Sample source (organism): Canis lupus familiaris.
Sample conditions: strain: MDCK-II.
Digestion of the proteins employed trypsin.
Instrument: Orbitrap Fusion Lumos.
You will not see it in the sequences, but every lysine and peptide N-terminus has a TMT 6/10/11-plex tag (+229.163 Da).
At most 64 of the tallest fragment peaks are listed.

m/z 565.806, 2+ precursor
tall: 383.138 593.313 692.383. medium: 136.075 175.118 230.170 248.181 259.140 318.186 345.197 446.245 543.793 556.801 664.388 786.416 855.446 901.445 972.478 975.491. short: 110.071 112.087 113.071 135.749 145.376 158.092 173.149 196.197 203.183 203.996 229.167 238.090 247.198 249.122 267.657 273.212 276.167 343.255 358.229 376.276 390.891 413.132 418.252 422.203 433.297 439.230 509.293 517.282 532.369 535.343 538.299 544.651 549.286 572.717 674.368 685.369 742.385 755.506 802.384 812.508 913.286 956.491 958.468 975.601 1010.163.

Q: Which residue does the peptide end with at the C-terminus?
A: The residue is arginine (R).

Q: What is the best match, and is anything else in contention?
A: DTFVYTR
Reliability: 0.99
Runners-up: -

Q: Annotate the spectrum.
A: {"y1": 175.118, "y2": 276.167, "y3": 439.230, "y4": 538.299, "y5": 685.369, "y6": 786.416, "b1": 345.197, "b2": 446.245, "b3": 593.313, "b4": 692.383, "b5": 855.446, "b6": 956.491, "y1-NH3": 158.092, "y2-NH3": 259.140, "y3-NH3": 422.203, "b4-H2O": 674.368, "a2": 418.252, "a4": 664.388, "precursor-H2O^2+": 556.801, "internal TF": 249.122, "R-NH3 immonium": 112.087, "Y immonium": 136.075, "tag ion": 230.170}

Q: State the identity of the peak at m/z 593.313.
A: The ion at m/z 593.313 is b3, corresponding to the first 3 residues (DTF), charge 1+.

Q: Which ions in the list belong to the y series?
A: y1, y2, y3, y4, y5 and y6.